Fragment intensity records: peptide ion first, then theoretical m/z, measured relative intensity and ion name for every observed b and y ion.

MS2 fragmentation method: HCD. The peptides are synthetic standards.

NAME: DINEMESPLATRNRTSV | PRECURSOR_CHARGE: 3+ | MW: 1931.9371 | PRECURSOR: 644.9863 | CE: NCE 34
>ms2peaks
"731.38","100.00" (y13(2+))
"852.92","91.02" (y15(2+))
"665.86","85.99" (y12(2+))
"601.34","72.02" (y11(2+))
"795.90","42.99" (y14(2+))
"229.12","37.99" (b2)
"557.82","30.00" (y10(2+))
"343.16","22.00" (b3)
"472.20","10.00" (b4)
"205.12","4.00" (y2)
"452.75","4.00" (y8(2+))
"576.31","4.00" (y5)
"118.09","2.00" (y1)
"417.23","2.00" (y7(2+))
"509.29","2.00" (y9(2+))
"462.27","1.00" (y4)

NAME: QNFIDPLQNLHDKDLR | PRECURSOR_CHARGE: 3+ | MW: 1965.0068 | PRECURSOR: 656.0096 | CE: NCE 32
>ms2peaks
"674.87","100.00" (y11(2+))
"288.20","89.99" (y2)
"732.38","36.01" (y12(2+))
"783.41","20.00" (y6)
"243.11","15.00" (b2)
"1010.54","14.00" (y8)
"788.93","13.00" (y13(2+))
"531.32","11.00" (y4)
"646.35","11.00" (y5)
"862.46","9.00" (y14(2+))
"175.12","8.00" (y1)
"390.18","8.00" (b3)
"569.80","8.00" (y9(2+))
"626.34","8.00" (y10(2+))
"896.49","7.00" (y7)
"1138.60","7.00" (y9)
"392.21","3.00" (y6(2+))
"403.23","3.00" (y3)
"505.77","3.00" (y8(2+))
"1348.73","3.00" (y11)
"503.26","2.00" (b4)
"919.48","2.00" (y15(2+))
"448.75","1.00" (y7(2+))
"1251.68","1.00" (y10)
"1463.76","1.00" (y12)

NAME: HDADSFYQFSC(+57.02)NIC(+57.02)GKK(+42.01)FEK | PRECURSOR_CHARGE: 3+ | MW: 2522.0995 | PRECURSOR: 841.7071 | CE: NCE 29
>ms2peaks
"673.26","100.00" (b6)
"964.38","98.00" (b8)
"938.48","83.98" (y7)
"253.09","83.01" (b2)
"836.32","71.00" (b7)
"778.45","48.00" (y6)
"593.33","42.99" (y4)
"1412.67","40.99" (y11)
"147.11","36.01" (y1)
"1136.01","31.01" (y18(2+))
"1165.60","30.00" (y9)
"1051.56","27.00" (y8)
"423.22","26.00" (y3)
"526.19","26.00" (b5)
"663.32","26.00" (y10(2+))
"780.37","25.00" (y12(2+))
"706.84","23.00" (y11(2+))
"1193.53","23.00" (y19(2+))
"418.66","22.00" (b7(2+))
"1325.63","22.00" (y10)
"1559.73","22.00" (y12)
"439.16","20.00" (b4)
"556.23","18.01" (b9(2+))
"1111.45","17.00" (b9)
"469.74","16.00" (y7(2+))
"925.93","16.00" (y14(2+))
"526.28","15.00" (y8(2+))
"1198.48","10.00" (b10)
"1042.98","9.00" (y16(2+))
"324.13","8.00" (b3)
"583.31","5.00" (y9(2+))

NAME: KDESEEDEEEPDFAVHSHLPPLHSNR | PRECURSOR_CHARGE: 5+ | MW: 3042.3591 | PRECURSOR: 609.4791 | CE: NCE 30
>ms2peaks
"410.72","100.00" (y7(2+))
"820.44","50.00" (y7)
"608.65","48.00" (y16(3+))
"833.32","22.00" (b7)
"1091.40","18.99" (b9)
"962.36","18.01" (b8)
"723.39","17.00" (y6)
"513.25","11.00" (y4)
"537.95","11.00" (y14(3+))
"718.29","11.00" (b6)
"912.47","11.00" (y16(2+))
"589.25","10.00" (b5)
"806.43","10.00" (y14(2+))
"863.94","9.00" (y15(2+))
"647.84","8.00" (y11(2+))
"697.38","7.00" (y12(2+))
"732.89","7.00" (y13(2+))
"362.20","6.00" (y6(2+))
"576.30","6.00" (y15(3+))
"376.19","5.00" (y3)
"579.31","5.00" (y10(2+))
"1220.44","5.00" (b10)
"467.27","3.00" (y8(2+))
"488.93","3.00" (y13(3+))
"626.34","3.00" (y5)
"175.12","2.00" (y1)
"244.13","2.00" (b2)
"257.13","2.00" (y4(2+))
"373.17","2.00" (b3)
"460.20","2.00" (b4)
"933.53","2.00" (y8)

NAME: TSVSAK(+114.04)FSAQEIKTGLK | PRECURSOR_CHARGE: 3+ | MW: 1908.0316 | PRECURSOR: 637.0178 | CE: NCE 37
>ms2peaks
"1074.62","100.00" (y10)
"189.09","83.01" (b2)
"1221.68","77.98" (y11)
"546.36","77.00" (y5)
"418.27","54.00" (y4)
"159.11","50.00" (y3(2+))
"788.49","48.00" (y7)
"147.11","46.00" (y1)
"659.45","42.99" (y6)
"987.58","37.01" (y9)
"732.41","35.01" (y12(2+))
"916.55","34.01" (y8)
"317.22","30.00" (y3)
"811.45","25.00" (y14(2+))
"611.35","21.00" (y11(2+))
"767.93","15.00" (y13(2+))
"537.81","12.00" (y10(2+))
"260.20","10.00" (y2)

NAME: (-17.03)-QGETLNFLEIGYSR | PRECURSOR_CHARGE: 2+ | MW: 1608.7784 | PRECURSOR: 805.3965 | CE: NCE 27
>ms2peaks
"1098.56","100.00" (y9)
"482.24","87.99" (y4)
"773.35","85.01" (b7)
"837.45","68.02" (y7)
"724.36","66.99" (y6)
"984.51","58.98" (y8)
"399.15","56.98" (b4)
"595.32","52.00" (y5)
"512.24","26.00" (b5)
"262.15","22.00" (y2)
"626.28","21.00" (b6)
"425.21","14.00" (y3)
"886.43","14.00" (b8)
"1211.64","9.00" (y10)
"1015.47","7.00" (b9)
"175.12","6.00" (y1)
"298.10","6.00" (b3)
"606.32","1.00" (y10(2+))

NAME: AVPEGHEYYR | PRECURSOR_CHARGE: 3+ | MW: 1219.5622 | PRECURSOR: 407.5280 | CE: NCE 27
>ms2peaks
"525.74","100.00" (y8(2+))
"824.37","40.99" (y6)
"412.69","32.01" (y6(2+))
"477.21","31.01" (y7(2+))
"630.29","29.00" (y4)
"501.25","24.00" (y3)
"171.11","23.00" (b2)
"953.41","22.00" (y7)
"384.18","16.00" (y5(2+))
"175.12","9.00" (y1)
"338.18","9.00" (y2)
"767.35","9.00" (y5)

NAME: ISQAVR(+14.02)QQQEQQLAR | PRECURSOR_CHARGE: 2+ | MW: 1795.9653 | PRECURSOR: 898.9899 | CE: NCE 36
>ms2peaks
"175.12","100.00" (y1)
"1128.58","85.01" (y9)
"1182.62","58.98" (b10)
"400.22","52.98" (b4)
"615.36","48.00" (y5)
"1000.52","41.99" (y8)
"872.46","37.01" (y7)
"246.16","21.00" (y2)
"655.84","20.00" (b11(2+))
"734.90","20.00" (y12(2+))
"1310.68","20.00" (b11)
"1053.58","18.01" (b9)
"1438.74","14.00" (b12)
"1622.86","13.00" (b14)
"487.30","12.00" (y4)
"797.46","12.00" (b7)
"359.24","11.00" (y3)
"719.87","11.00" (b12(2+))

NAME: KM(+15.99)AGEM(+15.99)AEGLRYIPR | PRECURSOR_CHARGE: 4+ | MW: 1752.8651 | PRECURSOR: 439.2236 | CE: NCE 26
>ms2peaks
"537.81","100.00" (y9(2+))
"502.29","50.00" (y8(2+))
"437.77","41.99" (y7(2+))
"533.24","30.00" (b5)
"340.64","11.00" (b6(2+))
"611.32","11.00" (y10(2+))
"272.17","5.00" (y2)
"680.27","5.00" (b6)
"404.20","4.00" (b4)
"267.12","2.00" (b5(2+))
"276.14","2.00" (b2)
"347.17","2.00" (b3)
"407.89","2.00" (y10(3+))
"548.32","2.00" (y4)
"751.31","2.00" (b7)
"175.12","1.00" (y1)
"409.26","1.00" (y6(2+))

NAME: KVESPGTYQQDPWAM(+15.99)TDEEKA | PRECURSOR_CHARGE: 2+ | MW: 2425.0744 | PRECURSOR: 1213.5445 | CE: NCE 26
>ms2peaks
"1193.51","100.00" (y10)
"1233.57","100.00" (b11)
"444.25","33.33" (b4)
"991.93","33.33" (y17(2+))
"218.15","22.22" (y2)
"357.21","22.22" (b3)
"476.24","22.22" (y4)
"1035.44","22.22" (y18(2+))
"692.31","11.11" (y6)
"839.35","11.11" (y7)
"862.43","11.11" (b8)
"910.38","11.11" (y8)
"990.49","11.11" (b9)
"1118.55","11.11" (b10)
"1169.02","11.11" (b20(2+))